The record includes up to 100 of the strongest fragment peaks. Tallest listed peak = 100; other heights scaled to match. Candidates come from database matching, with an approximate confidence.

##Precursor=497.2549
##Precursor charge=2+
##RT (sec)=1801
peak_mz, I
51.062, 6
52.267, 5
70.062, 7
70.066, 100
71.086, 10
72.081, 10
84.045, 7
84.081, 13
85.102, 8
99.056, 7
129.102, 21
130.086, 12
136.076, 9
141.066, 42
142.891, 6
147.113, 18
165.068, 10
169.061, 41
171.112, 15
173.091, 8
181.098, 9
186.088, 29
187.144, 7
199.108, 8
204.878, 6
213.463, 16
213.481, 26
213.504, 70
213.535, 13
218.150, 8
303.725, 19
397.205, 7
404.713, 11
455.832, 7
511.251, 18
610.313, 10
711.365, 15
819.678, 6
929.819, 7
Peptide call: ANPTVNSYK
Probability correct: 99%
Modifications: none
Chemical formula: C43H68N12O15
Monoisotopic mass: 992.4927 Da
Explained intensity: 54%
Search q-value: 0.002
Protein match: Glutamine synthetase (FTRO_0021440, A0A3F3GY18)
Protein's organism: Fructobacillus tropaeoli
Residues whose order the peaks leave open: A1-N2, S7-Y8
Annotation: 147.113 -> y1 +K, 397.205 -> y3 +SY, 511.251 -> y4 +N, 610.313 -> y5 +V, 711.365 -> y6 +T, 404.713 -> y7^2+ +P, 186.088 -> b2 +AN, 129.102 -> y1-H2O, 130.086 -> y1-NH3, 169.061 -> b2-NH3, 171.112 -> int(PT-CO), 181.098 -> int(PT-H2O), 199.108 -> int(PT), 70.066 -> P immonium, 72.081 -> V immonium, 84.081 -> K-NH3 immonium, 136.076 -> Y immonium

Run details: The sample was prepared from Fructobacillus tropaeoli. Sample conditions: strain: CRL 2034; material: cell-free extract; medium: MRSf; time: 24 h growth; extract: size-exclusion chromatography selenium peak fraction, trypsin digest. Proteins were proteolysed with trypsin. Acquired on Q Exactive HF with HCD.